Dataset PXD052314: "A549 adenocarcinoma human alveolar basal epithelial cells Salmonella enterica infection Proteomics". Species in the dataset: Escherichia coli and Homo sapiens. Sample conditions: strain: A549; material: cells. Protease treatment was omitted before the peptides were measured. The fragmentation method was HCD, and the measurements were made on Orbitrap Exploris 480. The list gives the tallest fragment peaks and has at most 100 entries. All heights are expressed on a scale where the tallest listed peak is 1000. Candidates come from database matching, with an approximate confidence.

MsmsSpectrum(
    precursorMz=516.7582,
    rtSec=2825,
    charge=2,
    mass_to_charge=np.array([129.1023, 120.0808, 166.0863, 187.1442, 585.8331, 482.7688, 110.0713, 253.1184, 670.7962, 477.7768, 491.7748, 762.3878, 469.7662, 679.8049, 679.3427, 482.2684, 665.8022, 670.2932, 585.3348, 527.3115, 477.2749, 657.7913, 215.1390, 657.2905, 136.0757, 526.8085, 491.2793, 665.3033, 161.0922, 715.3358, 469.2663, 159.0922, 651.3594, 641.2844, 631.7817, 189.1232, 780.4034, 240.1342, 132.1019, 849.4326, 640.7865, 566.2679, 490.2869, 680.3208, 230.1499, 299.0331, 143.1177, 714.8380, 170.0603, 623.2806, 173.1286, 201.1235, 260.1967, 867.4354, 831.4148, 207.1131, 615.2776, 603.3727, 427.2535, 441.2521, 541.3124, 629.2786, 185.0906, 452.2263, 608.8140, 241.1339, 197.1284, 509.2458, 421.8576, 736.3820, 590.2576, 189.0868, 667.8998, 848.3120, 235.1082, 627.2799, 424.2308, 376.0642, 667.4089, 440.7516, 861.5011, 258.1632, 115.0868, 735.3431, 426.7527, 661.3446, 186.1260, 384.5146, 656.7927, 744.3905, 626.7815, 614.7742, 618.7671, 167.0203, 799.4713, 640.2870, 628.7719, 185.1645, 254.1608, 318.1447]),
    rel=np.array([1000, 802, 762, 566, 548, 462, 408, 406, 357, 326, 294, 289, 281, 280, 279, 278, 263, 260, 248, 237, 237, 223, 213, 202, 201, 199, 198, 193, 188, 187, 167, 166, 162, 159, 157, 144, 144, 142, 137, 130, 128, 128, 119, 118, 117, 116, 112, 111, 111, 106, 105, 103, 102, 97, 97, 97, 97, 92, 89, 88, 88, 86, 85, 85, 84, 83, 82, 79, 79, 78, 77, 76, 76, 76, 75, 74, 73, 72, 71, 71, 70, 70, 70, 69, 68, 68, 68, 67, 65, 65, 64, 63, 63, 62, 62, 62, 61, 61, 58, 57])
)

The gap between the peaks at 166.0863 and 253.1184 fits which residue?
Between the peaks lies a gap of 87.0321, matching serine (S), for which the residue mass is 87.0320.

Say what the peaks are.
166.0863 -> y1 +F, 253.1184 -> y2 +S, 452.2263 -> b5, 509.2458 -> b6 +G, 566.2679 -> b7 +G, 780.4034 -> b9 +LT, 867.4354 -> b10 +S, 235.1082 -> y2-H2O, 240.1342 -> b3-H2O, 661.3446 -> b8-H2O, 762.3878 -> b9-H2O, 849.4326 -> b10-H2O, 230.1499 -> a3, 424.2308 -> a5, 110.0713 -> H immonium, 120.0808 -> F immonium

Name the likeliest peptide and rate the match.
GSLGHGGLTSF
Estimated confidence: 0.99